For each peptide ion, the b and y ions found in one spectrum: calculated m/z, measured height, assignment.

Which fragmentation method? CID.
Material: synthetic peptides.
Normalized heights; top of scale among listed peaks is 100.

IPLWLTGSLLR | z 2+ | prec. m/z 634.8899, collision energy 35
211.144	8	b2
273.174	1	y5++
288.203	2	y2
324.228	6	b3
380.240	1	y7++
401.287	2	y3
473.279	1	y8++
488.319	5	y4
510.307	28	b4
529.821	2	y9++
545.341	30	y5
578.348	100	y10++
623.392	12	b5
646.388	52	y6
724.439	4	b6
759.472	63	y7
781.461	1	b7
868.493	1	b8
945.552	51	y8
981.577	2	b9
1058.636	27	y9
1094.661	2	b10
1155.688	6	y10

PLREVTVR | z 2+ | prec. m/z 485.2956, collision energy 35
175.119	59	y1
211.144	9	b2
237.655	1	y4++
274.187	8	y2
298.182	3	b5++
302.177	3	y5++
348.706	11	b6++
367.245	37	b3
375.235	13	y3
380.227	34	y6++
398.240	14	b7++
436.769	28	y7++
474.303	42	y4
496.288	18	b4
595.356	14	b5
603.346	73	y5
696.404	31	b6
759.447	7	y6
795.472	100	b7
872.531	5	y7

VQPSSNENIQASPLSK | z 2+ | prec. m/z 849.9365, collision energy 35
325.187	1	b3
347.229	1	y3
412.219	1	b4
422.250	1	y8++
444.282	3	y4
499.251	1	b5
531.314	2	y5
602.351	2	y6
613.294	1	b6
644.331	1	y12++
730.409	2	y7
736.373	100	y14++
742.337	1	b7
800.402	1	y15++
843.493	1	y8
856.380	1	b8
957.536	1	y9
969.464	1	b9
1086.579	1	y10
1097.522	1	b10
1168.559	1	b11
1200.622	1	y11
1255.591	2	b12
1287.654	1	y12
1352.644	1	b13
1374.686	1	y13
1465.728	1	b14
1471.739	10	y14
1552.760	1	b15

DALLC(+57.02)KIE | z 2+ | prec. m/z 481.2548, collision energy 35
148.060	13	y1
187.071	18	b2
261.145	5	y2
275.139	1	y4++
300.155	60	b3
331.681	4	y5++
351.186	1	b6++
388.223	63	y6++
389.239	13	y3
407.728	8	b7++
413.239	42	b4
423.741	1	y7++
549.270	99	y4
573.270	8	b5
662.354	100	y5
701.365	10	b6
775.438	19	y6
814.449	65	b7
846.475	1	y7

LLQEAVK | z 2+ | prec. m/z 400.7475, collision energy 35
147.113	3	y1
227.175	27	b2
246.181	2	y2
287.663	2	y5++
317.218	2	y3
344.205	2	y6++
355.234	3	b3
446.261	9	y4
484.277	1	b4
555.314	1	b5
574.320	100	y5
654.382	5	b6
687.404	9	y6

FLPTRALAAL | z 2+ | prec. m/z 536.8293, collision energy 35
203.139	4	y2
261.160	14	b2
274.176	4	y3
358.213	1	b3
358.227	1	y7++
387.260	1	y4
406.753	100	y8++
435.763	3	b8++
458.297	1	y5
459.260	1	b4
463.295	1	y9++
471.282	45	b9++
615.361	1	b5
686.398	1	b6
715.446	1	y7
799.482	12	b7
812.499	45	y8
870.520	10	b8
941.557	3	b9

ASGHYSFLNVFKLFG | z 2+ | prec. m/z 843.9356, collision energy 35
336.192	2	y3
353.157	2	b4
432.206	1	b8++
464.287	4	y4
469.279	1	y8++
489.227	2	b9++
516.220	6	b5
538.762	2	b10++
586.329	1	y10++
603.252	5	b6
611.355	7	y5
612.296	5	b11++
667.861	2	y11++
676.343	12	b12++
710.424	4	y6
732.885	95	b13++
736.390	5	y12++
750.321	11	b7
764.901	7	y13++
806.420	100	b14++
808.417	5	y14++
824.466	5	y7
863.405	7	b8
937.551	3	y8
977.448	5	b9
1076.516	26	b10
1084.619	3	y9
1171.651	8	y10
1223.584	26	b11
1334.714	6	y11
1351.679	5	b12
1464.763	1	b13

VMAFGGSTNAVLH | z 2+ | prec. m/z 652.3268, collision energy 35
231.116	11	b2
269.161	2	y2
302.153	15	b3
368.229	8	y3
399.709	1	y8++
428.220	2	y9++
439.266	7	y4
449.222	10	b4
501.754	12	y10++
506.243	10	b5
537.272	52	y11++
553.309	12	y5
563.265	6	b6
602.793	9	y12++
741.389	10	y7
751.344	11	b8
798.410	33	y8
855.432	100	y9
936.424	1	b10
1002.500	43	y10
1035.493	3	b11
1073.537	46	y11
1148.577	1	b12
1204.578	2	y12

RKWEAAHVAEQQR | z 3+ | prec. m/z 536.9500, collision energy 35
175.119	3	y1
216.122	1	y3++
236.145	1	b3++
285.203	1	b2
303.178	2	y2
316.162	1	y5++
336.185	1	b5++
365.696	2	y6++
371.703	1	b6++
431.236	18	y3
434.225	18	y7++
440.233	63	b7++
469.744	2	y8++
471.283	2	b3
489.767	100	b8++
505.262	18	y9++
525.286	14	b9++
560.279	16	y4
569.784	1	y10++
589.807	10	b10++
600.325	10	b4
631.316	89	y5
653.836	5	b11++
662.823	2	y11++
671.362	3	b5
717.865	4	b12++
726.871	2	y12++
730.384	46	y6
742.399	14	b6
867.443	3	y7
879.458	3	b7
938.480	1	y8
978.527	1	b8
1009.517	1	y9
1049.564	1	b9
1138.560	1	y10

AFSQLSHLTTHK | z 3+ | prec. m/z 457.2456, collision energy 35
142.589	1	y2++
147.113	1	y1
193.113	1	y3++
219.113	12	b2
243.637	1	y4++
284.172	1	y2
300.179	1	y5++
306.145	1	b3
368.709	2	y6++
385.219	1	y3
386.193	1	b7++
412.225	5	y7++
434.203	2	b4
442.735	1	b8++
468.767	5	y8++
486.267	1	y4
493.259	1	b9++
532.796	5	y9++
543.783	1	b10++
547.287	1	b5
576.312	100	y10++
599.351	1	y5
612.312	2	b11++
634.320	1	b6
649.846	4	y11++
736.410	1	y6
771.378	1	b7
823.442	1	y7
884.462	1	b8
936.526	1	y8
985.510	1	b9
1064.585	1	y9
1086.558	1	b10

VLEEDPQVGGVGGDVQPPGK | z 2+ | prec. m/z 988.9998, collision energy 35
301.187	6	y3
342.202	2	b3
398.240	100	y4
471.245	3	b4
526.298	9	y5
586.272	17	b5
625.367	6	y6
683.325	1	b6
696.367	20	y15++
740.394	3	y7
753.881	2	y16++
797.415	12	y8
811.383	12	b7
818.402	5	y17++
854.437	51	y9
882.924	8	y18++
910.452	51	b8
953.505	8	y10
967.473	13	b9
1010.527	13	y11
1024.495	6	b10
1067.548	65	y12
1123.563	30	b11
1166.616	17	y13
1180.584	7	b12
1237.606	2	b13
1294.675	2	y14
1352.633	6	b14
1391.728	43	y15
1451.701	13	b15
1506.755	8	y16
1579.760	84	b16
1635.797	1	y17
1676.813	2	b17
1764.840	1	y18
1830.887	1	b19

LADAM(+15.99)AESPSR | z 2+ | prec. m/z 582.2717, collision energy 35
175.119	2	y1
185.128	8	b2
262.151	2	y2
288.143	1	y5++
300.155	19	b3
323.661	1	y6++
359.204	54	y3
371.193	11	b4
397.179	9	y7++
432.698	7	y8++
446.236	100	y4
490.211	31	y9++
518.228	25	b5
525.730	15	y10++
575.278	46	y5
589.265	6	b6
646.315	82	y6
718.308	40	b7
793.351	53	y7
805.340	21	b8
864.388	24	y8
902.392	1	b9
979.415	51	y9
989.424	4	b10
1050.452	5	y10

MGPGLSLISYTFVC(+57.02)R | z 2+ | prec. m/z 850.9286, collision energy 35
286.122	1	b3
335.150	8	y2
343.143	2	b4
434.218	8	y3
456.228	15	b5
523.260	1	y8++
543.260	6	b6
581.286	25	y4
623.318	1	y10++
656.344	13	b7
679.860	1	y11++
682.334	30	y5
708.371	2	y12++
756.898	92	y13++
769.428	28	b8
785.408	11	y14++
845.397	15	y6
856.460	1	b9
932.429	100	y7
1019.523	6	b10
1045.514	69	y8
1120.571	6	b11
1158.598	28	y9
1245.630	61	y10
1267.639	3	b12
1358.714	4	y11
1366.708	5	b13
1415.735	2	y12
1512.788	1	y13
1526.738	2	b14
1569.809	1	y14